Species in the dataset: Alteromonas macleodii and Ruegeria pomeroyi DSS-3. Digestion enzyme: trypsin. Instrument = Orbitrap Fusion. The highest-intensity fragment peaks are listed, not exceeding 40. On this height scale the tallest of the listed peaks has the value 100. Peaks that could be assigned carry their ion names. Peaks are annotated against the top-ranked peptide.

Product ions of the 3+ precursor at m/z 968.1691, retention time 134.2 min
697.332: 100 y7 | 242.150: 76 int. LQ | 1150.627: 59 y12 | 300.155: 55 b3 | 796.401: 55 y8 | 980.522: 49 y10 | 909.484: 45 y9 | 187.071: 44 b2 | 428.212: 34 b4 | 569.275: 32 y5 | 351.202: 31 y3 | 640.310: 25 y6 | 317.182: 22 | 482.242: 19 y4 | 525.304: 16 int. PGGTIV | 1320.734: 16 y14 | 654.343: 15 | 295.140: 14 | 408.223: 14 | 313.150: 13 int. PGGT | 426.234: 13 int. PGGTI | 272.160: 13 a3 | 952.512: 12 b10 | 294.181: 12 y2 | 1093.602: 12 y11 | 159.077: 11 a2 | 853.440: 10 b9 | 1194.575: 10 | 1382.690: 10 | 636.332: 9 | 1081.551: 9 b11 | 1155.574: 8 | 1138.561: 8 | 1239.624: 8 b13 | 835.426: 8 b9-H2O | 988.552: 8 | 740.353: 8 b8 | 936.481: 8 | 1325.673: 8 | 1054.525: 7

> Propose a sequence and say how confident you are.
GELQPGGTIVEGTAGNTGIGLALVGASMGFK (0.99)

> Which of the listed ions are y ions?
y2, y3, y4, y5, y6, y7, y8, y9, y10, y11, y12 and y14.